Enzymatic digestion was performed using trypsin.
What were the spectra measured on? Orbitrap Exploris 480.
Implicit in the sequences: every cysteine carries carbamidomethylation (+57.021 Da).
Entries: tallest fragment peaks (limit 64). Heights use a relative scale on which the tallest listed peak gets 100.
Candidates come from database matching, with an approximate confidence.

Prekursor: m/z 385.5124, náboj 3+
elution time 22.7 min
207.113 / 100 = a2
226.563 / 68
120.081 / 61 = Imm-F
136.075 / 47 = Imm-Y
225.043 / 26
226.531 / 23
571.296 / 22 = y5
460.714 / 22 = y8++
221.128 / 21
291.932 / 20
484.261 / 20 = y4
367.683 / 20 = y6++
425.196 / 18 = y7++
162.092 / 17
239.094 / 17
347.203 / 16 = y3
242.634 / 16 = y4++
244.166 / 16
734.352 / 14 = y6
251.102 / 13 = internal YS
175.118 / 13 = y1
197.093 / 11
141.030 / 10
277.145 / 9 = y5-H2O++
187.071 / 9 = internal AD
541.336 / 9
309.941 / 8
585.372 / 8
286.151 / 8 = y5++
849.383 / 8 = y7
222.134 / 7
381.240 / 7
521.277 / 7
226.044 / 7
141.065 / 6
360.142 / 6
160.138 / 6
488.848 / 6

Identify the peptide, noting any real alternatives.
SFADYSHTAR
Probability correct: 99%

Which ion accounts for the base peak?
Ion a2 is the peak at m/z 207.113: the first 2 residues (SF), charge 1+, minus CO.